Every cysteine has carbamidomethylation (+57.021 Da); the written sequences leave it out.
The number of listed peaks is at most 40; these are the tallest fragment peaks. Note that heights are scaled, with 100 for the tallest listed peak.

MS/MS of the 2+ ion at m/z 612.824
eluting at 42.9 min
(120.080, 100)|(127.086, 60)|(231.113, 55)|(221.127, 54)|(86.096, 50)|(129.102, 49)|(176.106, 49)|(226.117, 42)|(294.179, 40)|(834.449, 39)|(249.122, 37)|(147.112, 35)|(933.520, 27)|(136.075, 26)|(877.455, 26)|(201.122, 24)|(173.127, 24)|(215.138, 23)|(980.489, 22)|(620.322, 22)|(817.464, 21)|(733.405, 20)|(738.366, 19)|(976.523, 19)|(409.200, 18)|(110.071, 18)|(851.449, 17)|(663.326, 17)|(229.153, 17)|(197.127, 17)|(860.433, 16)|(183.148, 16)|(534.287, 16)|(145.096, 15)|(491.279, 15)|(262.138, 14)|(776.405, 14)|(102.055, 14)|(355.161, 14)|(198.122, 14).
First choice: FTVTLETK[+43.0058]DK, 0.85 / something else, 0.15
Elemental formula: C54H89N13O19; Calculated mass: 1223.6398 Da; Explained intensity: 53%; Bonds covered: 7 of 9; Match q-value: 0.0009; Protein's organism: Homo sapiens; Residues the ladder does not order: F1-T2, T7-K8
Ion assignments: 86.096 (immonium L/I); 102.055 (immonium E); 120.080 (immonium F); 129.102 (y1-H2O); 147.112 (y1); 173.127 (int(TV-CO)); 197.127 (int(TL-H2O)); 201.122 (int(TV)); 215.138 (int(TL)); 221.127 (a2); 231.113 (b2-H2O); 249.122 (b2); 262.138 (y2); 534.287 (y4); 663.326 (y5); 776.405 (y6); 860.433 (y7-NH3); 877.455 (y7); 976.523 (y8)

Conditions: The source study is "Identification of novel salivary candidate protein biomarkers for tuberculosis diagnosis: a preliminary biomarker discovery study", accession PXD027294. The sample originates from Homo sapiens. The sample: material: saliva. The enzyme used for digestion was trypsin. Spectra from Q Exactive, fragmentation method HCD.